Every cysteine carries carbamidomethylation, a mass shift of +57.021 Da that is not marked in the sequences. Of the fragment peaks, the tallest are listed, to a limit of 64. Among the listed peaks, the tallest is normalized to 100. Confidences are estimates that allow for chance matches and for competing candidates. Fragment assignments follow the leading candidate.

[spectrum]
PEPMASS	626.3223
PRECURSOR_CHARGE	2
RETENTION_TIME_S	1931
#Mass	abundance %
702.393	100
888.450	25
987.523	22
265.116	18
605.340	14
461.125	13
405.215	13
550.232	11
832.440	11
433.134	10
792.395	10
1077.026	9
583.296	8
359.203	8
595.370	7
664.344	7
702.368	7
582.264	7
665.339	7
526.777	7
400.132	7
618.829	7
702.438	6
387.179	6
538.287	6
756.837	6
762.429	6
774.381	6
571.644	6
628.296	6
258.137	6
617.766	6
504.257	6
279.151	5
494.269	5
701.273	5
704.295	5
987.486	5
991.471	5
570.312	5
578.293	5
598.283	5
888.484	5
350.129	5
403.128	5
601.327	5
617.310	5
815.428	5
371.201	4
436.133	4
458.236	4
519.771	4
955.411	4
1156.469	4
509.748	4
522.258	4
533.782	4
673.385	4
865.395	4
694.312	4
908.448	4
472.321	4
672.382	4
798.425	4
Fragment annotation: y3 +SPR at 359.203, y5 +FV at 605.340, y6 +P at 702.393, y8 +GQ(deam) at 888.450, y9 +V at 987.523, y9^2+ at 494.269, b2 +YT at 265.116, precursor-18^2+ at 617.310
Peptide call: YTVGQ(deam)PFVSPR - 95%
Modified residues: deamidation on Q5
Chemical formula: C58H86N14O17
Theoretical neutral mass: 1250.6295 Da
Matched intensity: 37%
Backbone bonds with an ion: 5 of 10
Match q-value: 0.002
Protein: Citrate synthase (CCNA_01983, A0A0H3C985)
Residues: 178-188
Protein's organism: Caulobacter vibrioides

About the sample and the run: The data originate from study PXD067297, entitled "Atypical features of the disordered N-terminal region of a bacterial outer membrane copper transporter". Source organism: Caulobacter vibrioides NA1000. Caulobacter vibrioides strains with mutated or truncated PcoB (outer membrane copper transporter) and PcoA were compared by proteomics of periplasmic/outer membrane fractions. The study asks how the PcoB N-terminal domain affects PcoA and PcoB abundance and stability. Sample conditions: strain: NA1000; medium: PYE. Enzyme used for proteolysis: trypsin. Which instrument? timsTOF Pro.